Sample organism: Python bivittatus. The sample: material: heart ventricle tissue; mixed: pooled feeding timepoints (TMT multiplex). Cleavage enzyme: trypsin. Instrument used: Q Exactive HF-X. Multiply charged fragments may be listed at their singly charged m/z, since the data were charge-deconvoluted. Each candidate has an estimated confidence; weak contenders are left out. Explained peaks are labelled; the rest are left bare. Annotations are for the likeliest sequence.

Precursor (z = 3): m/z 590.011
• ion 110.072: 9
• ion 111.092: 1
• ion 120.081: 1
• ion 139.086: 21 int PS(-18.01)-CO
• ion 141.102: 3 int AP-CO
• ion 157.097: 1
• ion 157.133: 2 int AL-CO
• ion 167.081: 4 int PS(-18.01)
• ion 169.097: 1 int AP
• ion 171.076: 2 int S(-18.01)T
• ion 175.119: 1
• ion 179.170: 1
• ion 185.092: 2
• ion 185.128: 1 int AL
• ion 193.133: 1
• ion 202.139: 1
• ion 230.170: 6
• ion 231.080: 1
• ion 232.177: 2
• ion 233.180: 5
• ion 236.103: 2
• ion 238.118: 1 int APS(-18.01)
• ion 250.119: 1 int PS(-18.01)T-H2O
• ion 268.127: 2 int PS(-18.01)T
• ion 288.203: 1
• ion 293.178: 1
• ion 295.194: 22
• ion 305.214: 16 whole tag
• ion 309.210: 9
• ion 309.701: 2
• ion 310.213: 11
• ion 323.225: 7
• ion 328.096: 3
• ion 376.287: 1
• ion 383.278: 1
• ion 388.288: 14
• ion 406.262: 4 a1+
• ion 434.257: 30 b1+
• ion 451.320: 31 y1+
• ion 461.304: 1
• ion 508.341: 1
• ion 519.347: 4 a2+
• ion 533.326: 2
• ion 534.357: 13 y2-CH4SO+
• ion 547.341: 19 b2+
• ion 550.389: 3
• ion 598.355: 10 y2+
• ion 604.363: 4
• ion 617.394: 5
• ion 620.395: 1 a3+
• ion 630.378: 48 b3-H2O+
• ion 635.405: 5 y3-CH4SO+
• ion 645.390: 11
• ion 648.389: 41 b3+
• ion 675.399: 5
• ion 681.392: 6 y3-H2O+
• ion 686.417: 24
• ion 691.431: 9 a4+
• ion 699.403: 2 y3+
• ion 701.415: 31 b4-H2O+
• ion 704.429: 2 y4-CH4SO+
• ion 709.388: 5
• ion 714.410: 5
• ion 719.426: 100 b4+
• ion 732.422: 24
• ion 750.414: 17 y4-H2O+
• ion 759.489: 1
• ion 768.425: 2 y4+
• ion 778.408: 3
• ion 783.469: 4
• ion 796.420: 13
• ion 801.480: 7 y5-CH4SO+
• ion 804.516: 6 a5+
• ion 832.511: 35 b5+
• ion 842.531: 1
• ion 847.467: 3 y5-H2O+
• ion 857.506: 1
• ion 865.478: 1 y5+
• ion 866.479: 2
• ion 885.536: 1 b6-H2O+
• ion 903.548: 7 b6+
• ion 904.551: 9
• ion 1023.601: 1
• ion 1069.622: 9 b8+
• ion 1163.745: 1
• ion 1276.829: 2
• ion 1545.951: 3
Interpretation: (+304.21)-EITALAPS(-18.01)TM(+15.99)K(+304.21) (prob. 75%); (+304.21)-EITALAPST(-18.01)M(+15.99)K(+304.21) (prob. 15%)